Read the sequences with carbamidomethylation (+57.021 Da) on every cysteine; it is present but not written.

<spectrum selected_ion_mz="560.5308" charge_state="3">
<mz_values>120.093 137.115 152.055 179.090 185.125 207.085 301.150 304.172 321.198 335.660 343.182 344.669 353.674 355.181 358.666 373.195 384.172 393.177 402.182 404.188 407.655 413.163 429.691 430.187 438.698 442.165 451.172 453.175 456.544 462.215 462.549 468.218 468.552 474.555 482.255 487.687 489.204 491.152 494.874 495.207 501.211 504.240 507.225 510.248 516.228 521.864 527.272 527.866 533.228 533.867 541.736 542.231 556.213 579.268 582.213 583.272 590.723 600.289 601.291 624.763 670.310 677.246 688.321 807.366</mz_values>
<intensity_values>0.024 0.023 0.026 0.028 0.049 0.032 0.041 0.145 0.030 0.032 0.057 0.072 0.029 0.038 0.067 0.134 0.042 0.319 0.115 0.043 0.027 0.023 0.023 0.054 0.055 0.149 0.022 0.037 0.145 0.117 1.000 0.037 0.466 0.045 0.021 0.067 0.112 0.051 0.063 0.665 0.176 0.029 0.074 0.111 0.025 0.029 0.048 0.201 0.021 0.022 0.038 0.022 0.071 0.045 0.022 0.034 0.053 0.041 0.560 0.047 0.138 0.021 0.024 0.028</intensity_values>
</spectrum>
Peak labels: 185.13 y1 +R[+10.0083] | 504.24 y4 +MST | 601.29 y5 +P | 301.15 y5++ | 453.18 y7++ +HS[+79.9663] | 304.17 b2 +R[+10.0083]H | 670.31 y6-H3PO4 | 335.66 y6-H3PO4++ | 807.37 y7-H3PO4 | 404.19 y7-H3PO4++ | 487.69 y8-H3PO4++ | 556.21 y9-H3PO4++ | 510.25 b4-H3PO4 | 677.25 b5-H3PO4 | 407.66 b6-H3PO4++ | 491.15 b7-H3PO4++ | 527.87 precursor-H3PO4+++
Matches:
1) R[+10.0083]HS[+79.9663]HS[+79.9663]HS[+79.9663]PMSTR[+10.0083] - high, 99%
Formula: C44[13C]12H93N16[15N]8O27P3S
Monoisotopic mass: 1678.5741 Da
Precursor mass error: -2.1 ppm
Precursor neutral mass: 1678.571 Da
Stretches of unproven order: R1-H2, S3-S5, H6-S7, M9-T11

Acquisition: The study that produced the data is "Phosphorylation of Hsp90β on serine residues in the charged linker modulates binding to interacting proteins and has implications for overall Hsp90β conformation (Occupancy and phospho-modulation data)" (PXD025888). Taxon: Homo sapiens. Data were collected on Orbitrap Fusion.